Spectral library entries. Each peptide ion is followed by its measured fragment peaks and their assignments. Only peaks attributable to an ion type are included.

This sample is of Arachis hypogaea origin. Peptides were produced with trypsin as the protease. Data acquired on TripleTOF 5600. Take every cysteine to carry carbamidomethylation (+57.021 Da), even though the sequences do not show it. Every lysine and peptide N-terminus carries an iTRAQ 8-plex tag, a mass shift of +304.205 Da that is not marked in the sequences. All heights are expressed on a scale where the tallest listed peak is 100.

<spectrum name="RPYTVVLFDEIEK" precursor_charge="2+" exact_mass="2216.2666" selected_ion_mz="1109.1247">
<Mz>451.323 461.305 567.356 580.354 693.449 822.467 875.456 921.533 1020.624 1100.623 1280.785 1395.789 1524.808</Mz>
<relInt>80 48 26 43 39 65 30 27 100 27 39 65 48</relInt>
<ann>"y1" "b1" "b7++" "y2" "y3" "b4" "b12-NH3++" "b5" "b6" "parent-NH3++" "b8" "b9" "b10"</ann>
</spectrum>
Certainty: fairly high
Could also be: RPYSVILFDEIEK - very low

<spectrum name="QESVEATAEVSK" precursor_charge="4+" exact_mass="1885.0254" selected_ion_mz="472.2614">
<Mz>302.136 305.214 433.277 451.312 534.309 538.348 562.308 631.323 637.420 649.347 730.407 748.424 766.458 877.470 1031.529</Mz>
<relInt>13 55 38 100 10 99 22 15 14 20 19 14 12 18 11</relInt>
<ann>"internal EAT" "intact tag" "b1" "y1" "a2" "y2" "b2" "b3-H2O" "y3" "b3" "b4-H2O" "b4" "y4" "b5" "b7-H2O"</ann>
</spectrum>
Certainty: high